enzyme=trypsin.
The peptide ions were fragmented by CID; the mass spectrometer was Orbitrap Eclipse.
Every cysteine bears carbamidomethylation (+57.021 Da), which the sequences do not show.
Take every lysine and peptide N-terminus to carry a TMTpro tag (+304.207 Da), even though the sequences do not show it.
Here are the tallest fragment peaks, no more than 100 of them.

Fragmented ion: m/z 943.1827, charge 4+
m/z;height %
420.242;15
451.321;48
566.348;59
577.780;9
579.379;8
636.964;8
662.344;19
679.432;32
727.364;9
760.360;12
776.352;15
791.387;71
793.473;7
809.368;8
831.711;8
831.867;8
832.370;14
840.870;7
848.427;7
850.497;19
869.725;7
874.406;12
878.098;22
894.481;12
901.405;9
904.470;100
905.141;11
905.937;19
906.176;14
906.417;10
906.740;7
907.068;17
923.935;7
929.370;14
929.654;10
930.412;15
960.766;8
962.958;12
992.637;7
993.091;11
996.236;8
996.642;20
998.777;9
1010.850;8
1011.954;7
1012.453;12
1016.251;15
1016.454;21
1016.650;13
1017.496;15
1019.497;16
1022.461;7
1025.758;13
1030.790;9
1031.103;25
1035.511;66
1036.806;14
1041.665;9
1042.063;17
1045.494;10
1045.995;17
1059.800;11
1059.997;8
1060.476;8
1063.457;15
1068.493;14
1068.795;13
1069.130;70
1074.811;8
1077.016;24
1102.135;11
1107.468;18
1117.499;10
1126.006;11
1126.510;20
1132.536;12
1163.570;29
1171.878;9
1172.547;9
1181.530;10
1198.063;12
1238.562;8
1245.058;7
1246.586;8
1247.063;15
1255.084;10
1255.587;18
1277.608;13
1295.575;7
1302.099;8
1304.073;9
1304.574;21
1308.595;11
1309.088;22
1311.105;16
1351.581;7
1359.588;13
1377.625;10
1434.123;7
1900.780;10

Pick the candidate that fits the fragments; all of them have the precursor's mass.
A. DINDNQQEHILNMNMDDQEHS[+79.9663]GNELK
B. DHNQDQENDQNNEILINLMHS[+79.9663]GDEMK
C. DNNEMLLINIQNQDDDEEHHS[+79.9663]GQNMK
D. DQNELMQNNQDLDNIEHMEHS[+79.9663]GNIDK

Choice D, DQNELMQNNQDLDNIEHMEHS[+79.9663]GNIDK. Matches (b and y ions) = 6 for A, 4 for B, 4 for C and 30 for D.

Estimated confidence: 99%
What each peak is:
420.242 b1
451.321 y1
566.348 y2
577.780 y7(2+)
662.344 b3
679.432 y3
727.364 y10-H3PO4(2+)
776.352 y10(2+)
791.387 b4
793.473 y4
831.711 y18(3+)
831.867 y11-H2O(2+)
832.370 y11-H2O(2+) 13C
840.870 y11(2+)
848.427 y12-H3PO4(2+)
850.497 y5
869.725 y19(3+)
904.470 b5
962.958 y14-H3PO4(2+)
993.091 b22(3+)
1011.954 y14(2+)
1012.453 y14(2+) 13C
1017.496 y6
1019.497 y15-H3PO4(2+)
1031.103 b23(3+)
1035.511 b6
1036.806 y23(3+)
1068.493 y15(2+)
1068.795 b24(3+)
1074.811 y24(3+)
1077.016 y16-H3PO4(2+)
1117.499 y25(3+)
1126.006 y16(2+)
1126.510 y16(2+) 13C
1163.570 b7
1181.530 y17-NH3(2+)
1198.063 y18-H3PO4(2+)
1247.063 y18(2+)
1255.084 y19-H3PO4(2+)
1255.587 y19-H3PO4(2+) 13C
1277.608 b8
1295.575 y19-NH3(2+)
1304.073 y19(2+)
1304.574 y19(2+) 13C
1308.595 b19(2+)
1309.088 b19(2+) 13C
1359.588 y20-NH3(2+)